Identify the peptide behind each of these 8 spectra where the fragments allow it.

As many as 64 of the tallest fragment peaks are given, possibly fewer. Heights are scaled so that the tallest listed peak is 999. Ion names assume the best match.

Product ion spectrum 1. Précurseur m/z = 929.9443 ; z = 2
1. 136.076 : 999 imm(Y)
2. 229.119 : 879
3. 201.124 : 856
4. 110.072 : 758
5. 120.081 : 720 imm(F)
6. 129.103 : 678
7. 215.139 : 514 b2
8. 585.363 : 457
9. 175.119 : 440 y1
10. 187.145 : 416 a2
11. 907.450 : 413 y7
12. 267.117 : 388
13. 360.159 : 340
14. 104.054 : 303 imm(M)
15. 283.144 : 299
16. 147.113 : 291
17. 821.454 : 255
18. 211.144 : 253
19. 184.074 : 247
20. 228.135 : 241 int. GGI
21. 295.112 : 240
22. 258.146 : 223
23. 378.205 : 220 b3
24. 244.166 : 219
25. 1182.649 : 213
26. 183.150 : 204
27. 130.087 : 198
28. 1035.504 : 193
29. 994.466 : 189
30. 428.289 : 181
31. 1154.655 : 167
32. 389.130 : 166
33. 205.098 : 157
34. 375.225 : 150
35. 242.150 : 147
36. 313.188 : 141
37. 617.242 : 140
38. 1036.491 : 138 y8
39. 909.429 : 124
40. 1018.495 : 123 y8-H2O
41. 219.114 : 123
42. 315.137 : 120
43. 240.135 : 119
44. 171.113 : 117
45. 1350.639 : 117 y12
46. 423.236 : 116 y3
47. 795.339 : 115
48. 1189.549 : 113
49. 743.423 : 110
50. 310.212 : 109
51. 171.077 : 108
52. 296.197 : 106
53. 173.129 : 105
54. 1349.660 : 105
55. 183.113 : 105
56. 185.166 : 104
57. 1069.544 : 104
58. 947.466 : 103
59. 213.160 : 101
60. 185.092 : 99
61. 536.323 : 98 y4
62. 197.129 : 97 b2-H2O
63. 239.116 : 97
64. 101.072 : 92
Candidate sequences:
* TLYMSGGIQ[Deamidated]PC[Carbamidomethyl]NITFR (possible, 45%)
* TLYMSGGIQPC[Carbamidomethyl]NITFR at M+1 (possible, 45%)
Organism: Neurospora crassa

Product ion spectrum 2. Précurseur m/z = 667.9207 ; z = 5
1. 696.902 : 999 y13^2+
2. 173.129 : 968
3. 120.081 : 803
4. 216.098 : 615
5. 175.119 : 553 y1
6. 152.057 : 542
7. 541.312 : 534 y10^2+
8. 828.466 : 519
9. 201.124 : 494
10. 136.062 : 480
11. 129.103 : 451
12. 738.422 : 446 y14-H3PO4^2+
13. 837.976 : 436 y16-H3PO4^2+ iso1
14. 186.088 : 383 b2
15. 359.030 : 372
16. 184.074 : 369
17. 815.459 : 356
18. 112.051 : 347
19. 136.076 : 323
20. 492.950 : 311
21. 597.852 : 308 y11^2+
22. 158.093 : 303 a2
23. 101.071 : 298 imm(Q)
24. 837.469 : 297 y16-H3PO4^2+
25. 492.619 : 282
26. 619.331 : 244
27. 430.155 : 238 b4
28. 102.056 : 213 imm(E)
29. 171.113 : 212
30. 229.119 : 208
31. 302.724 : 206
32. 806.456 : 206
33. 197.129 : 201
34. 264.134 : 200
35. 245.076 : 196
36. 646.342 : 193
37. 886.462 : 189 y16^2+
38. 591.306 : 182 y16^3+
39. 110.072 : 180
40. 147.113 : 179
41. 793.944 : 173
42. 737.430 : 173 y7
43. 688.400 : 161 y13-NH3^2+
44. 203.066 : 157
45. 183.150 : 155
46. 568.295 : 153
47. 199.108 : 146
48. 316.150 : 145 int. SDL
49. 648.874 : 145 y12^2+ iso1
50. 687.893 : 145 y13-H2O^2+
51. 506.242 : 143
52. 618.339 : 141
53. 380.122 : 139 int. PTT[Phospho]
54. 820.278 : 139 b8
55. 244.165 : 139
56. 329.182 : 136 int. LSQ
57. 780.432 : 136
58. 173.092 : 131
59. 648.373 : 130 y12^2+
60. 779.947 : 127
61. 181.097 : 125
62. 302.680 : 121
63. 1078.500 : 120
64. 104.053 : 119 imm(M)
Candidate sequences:
* NADEMGDSVSDLSQLPTT[Phospho]PTISTRPGPTPLR at M+2 (probable, 85%)
* another sequence or form (unlikely, 15%)
Organism: Neurospora crassa
Residues the ladder does not order: N1-A2, D3-E4, M5-S8, V9-L15, P16-T18, S22-R24, P25-L30

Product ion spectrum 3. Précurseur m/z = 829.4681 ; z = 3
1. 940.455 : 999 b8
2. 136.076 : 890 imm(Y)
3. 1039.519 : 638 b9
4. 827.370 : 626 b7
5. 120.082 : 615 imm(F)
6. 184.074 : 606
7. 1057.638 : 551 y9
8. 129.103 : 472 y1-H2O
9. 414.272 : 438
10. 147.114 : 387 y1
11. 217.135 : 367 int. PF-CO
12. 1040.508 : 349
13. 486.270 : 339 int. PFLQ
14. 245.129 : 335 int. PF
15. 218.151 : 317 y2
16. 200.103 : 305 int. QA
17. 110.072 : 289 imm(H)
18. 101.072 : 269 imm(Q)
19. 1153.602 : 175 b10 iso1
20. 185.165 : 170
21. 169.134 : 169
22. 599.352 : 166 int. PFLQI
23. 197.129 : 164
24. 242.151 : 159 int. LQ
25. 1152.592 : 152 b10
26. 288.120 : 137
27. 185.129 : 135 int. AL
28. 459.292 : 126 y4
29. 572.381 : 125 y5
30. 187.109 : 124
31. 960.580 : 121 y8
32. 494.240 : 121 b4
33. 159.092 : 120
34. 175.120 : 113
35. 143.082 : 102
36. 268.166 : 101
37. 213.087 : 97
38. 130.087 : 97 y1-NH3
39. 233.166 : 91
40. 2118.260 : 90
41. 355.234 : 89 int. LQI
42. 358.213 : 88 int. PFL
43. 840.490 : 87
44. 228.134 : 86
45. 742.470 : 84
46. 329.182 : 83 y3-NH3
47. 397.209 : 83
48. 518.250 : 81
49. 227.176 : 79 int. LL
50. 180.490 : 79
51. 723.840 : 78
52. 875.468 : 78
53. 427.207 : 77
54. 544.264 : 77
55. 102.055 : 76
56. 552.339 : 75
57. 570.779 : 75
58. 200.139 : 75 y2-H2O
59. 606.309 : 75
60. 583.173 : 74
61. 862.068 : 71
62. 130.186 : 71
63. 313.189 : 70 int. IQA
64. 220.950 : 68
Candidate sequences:
* DIHQFDALVLLYPFLQIIQAK at M+1 (confident, 99%)
Organism: Neurospora crassa
Residues the ladder does not order: D1-Q4, F5-A7, L11-Y12, F14-Q16, I18-Q19

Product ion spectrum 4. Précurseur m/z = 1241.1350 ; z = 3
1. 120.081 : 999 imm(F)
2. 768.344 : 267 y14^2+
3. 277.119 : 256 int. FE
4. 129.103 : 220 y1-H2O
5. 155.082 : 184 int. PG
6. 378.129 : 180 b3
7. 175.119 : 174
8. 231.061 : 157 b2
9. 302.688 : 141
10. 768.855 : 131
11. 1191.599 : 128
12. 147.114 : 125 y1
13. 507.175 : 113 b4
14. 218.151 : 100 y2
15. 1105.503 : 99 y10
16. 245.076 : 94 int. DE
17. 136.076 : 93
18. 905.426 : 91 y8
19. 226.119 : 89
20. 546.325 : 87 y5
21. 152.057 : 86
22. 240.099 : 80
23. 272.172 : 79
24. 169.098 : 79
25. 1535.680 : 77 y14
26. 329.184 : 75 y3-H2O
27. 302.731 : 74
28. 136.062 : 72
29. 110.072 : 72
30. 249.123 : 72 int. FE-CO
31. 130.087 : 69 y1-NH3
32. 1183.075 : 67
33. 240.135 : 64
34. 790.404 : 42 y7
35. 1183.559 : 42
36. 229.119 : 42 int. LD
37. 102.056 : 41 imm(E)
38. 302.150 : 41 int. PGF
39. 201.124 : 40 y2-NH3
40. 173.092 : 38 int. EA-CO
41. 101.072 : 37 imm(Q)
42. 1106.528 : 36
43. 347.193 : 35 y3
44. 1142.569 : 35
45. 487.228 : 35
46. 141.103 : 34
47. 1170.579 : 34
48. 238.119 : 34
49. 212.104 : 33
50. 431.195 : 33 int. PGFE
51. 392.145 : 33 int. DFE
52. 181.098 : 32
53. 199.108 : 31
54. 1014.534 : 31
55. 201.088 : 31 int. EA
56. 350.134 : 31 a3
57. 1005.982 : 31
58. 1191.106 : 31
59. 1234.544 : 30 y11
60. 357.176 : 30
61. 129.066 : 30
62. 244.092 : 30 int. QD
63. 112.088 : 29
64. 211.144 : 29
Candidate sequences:
* DDFELDMSGDEFQDDDET[Phospho]PGFEAEDEDAKEAK at M+2 (possible, 60%)
* DDFELDMS[Phospho]GDEFQDDDETPGFEAEDEDAKEAK at M+2 (unlikely, 30%)
Organism: Neurospora crassa

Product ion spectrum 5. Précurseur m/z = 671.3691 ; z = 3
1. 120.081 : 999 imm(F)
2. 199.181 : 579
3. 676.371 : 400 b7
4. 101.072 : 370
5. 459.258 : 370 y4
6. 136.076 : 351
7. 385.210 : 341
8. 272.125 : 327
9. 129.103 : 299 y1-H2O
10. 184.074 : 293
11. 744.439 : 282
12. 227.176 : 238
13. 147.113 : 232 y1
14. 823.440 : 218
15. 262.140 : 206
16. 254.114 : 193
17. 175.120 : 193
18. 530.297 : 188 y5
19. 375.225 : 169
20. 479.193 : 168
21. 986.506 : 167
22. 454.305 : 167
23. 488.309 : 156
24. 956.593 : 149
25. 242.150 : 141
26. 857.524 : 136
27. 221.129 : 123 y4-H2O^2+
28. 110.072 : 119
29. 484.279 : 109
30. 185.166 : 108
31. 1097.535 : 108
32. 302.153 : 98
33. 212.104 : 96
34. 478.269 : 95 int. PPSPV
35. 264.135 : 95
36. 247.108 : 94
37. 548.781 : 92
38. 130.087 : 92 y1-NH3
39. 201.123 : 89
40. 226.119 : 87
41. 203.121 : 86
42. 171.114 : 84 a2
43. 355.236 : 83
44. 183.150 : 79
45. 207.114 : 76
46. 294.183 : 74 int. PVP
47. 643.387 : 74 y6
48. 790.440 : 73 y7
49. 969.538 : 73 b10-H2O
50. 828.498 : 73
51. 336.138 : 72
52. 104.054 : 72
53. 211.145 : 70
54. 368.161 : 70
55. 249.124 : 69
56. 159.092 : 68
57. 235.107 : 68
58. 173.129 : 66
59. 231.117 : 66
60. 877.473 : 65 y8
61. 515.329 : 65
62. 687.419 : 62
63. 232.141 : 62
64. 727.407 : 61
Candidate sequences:
* TPPPSPVPLTFSFLAPNTK at M+1 (probable, 90%)
Organism: Neurospora crassa
Residues the ladder does not order: T1-V7, P8-F11, P16-T18

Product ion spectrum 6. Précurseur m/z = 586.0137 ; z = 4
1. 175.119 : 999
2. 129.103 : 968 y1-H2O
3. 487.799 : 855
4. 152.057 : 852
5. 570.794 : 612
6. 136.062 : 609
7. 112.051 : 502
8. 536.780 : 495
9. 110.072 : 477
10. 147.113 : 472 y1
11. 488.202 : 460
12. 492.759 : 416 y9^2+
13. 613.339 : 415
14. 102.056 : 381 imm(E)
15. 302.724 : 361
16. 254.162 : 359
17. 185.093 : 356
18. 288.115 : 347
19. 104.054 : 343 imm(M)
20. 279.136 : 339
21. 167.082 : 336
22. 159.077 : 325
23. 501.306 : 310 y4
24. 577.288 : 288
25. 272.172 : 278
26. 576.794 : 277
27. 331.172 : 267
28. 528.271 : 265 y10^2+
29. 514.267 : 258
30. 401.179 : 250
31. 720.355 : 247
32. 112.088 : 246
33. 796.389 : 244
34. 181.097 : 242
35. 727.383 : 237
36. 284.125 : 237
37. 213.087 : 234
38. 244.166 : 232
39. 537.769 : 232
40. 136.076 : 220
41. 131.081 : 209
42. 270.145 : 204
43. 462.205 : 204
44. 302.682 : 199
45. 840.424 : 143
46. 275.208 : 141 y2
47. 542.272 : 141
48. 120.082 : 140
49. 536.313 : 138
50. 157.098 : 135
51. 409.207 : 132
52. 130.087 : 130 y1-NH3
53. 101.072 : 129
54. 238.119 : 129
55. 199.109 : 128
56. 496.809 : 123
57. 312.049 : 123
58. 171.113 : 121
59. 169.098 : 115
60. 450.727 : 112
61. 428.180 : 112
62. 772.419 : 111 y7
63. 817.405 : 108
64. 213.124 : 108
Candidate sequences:
* KATS[Phospho]EDVEMVDAPDAAEPEKK at M+1 (possible, 40%)
* KAT[Phospho]SEDVEMVDAPDAAEPEKK at M+1 (unlikely, 25%)
* another sequence or form (unlikely, 35%)

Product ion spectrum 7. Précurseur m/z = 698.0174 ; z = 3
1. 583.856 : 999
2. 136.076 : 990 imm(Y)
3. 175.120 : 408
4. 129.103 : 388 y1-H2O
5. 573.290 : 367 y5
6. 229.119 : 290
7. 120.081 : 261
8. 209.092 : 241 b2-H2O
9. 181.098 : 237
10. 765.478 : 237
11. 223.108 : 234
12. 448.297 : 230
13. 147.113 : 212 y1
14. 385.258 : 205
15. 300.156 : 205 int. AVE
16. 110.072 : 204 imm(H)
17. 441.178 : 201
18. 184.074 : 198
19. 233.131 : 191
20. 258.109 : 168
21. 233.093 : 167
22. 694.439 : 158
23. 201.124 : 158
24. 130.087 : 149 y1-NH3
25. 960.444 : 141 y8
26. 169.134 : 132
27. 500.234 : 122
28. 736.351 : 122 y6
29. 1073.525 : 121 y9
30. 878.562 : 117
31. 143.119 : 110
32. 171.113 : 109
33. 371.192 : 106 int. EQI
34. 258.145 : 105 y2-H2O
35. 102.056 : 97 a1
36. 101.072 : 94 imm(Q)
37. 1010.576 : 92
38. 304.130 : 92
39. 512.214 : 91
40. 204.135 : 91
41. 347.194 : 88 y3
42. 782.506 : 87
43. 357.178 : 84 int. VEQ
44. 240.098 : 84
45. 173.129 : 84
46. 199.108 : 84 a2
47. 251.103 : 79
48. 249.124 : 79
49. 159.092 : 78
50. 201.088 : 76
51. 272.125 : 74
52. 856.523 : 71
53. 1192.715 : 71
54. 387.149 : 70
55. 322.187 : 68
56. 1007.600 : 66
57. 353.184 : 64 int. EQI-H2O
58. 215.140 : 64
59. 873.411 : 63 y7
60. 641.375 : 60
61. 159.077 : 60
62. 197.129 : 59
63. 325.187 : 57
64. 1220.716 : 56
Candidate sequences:
* EPYSAVEQILSHYPEAEK at M+2 (probable, 90%)
Organism: Neurospora crassa
Residues the ladder does not order: E1-I9, P14-E15, A16-E17

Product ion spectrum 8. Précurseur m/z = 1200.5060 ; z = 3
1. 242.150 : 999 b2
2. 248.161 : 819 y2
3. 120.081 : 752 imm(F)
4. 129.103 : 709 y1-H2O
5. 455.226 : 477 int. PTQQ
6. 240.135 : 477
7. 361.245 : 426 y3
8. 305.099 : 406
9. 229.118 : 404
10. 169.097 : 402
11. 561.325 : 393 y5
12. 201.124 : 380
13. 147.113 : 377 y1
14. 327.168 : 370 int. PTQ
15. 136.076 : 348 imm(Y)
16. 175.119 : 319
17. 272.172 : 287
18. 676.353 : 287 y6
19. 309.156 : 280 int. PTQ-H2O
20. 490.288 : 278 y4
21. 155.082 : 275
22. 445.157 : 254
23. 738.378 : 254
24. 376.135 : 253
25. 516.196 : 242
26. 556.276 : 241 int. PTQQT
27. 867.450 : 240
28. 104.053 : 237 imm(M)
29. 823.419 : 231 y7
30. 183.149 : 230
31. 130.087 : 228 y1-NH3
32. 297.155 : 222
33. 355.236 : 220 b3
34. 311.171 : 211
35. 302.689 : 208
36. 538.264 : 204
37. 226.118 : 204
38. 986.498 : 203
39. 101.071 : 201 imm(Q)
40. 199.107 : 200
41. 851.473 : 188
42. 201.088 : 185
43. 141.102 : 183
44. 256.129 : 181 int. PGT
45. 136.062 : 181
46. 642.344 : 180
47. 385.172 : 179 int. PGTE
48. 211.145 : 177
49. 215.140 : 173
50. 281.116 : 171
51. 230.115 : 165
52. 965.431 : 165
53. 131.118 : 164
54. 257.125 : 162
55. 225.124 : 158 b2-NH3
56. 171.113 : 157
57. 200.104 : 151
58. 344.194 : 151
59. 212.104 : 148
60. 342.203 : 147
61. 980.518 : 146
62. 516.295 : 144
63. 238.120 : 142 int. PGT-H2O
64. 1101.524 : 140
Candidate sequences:
* LQLPTQQTS[Phospho]LPGTESDDDEDMDDYFDAEITK at M+2 (possible, 40%)
* LQLPTQQT[Phospho]SLPGTESDDDEDMDDYFDAEITK at M+2 (unlikely, 15%)
* LQLPT[Phospho]QQTSLPGTESDDDEDMDDYFDAEITK at M+2 (unlikely, 15%)
* LQLPTQQTSLPGTES[Phospho]DDDEDMDDYFDAEITK at M+2 (unlikely, 10%)
* another sequence or form (unlikely, 20%)
Organism: Neurospora crassa

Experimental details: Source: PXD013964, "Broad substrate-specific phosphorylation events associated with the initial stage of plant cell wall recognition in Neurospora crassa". Taxon: Neurospora crassa. The protease used was trypsin. Data were collected on Q Exactive.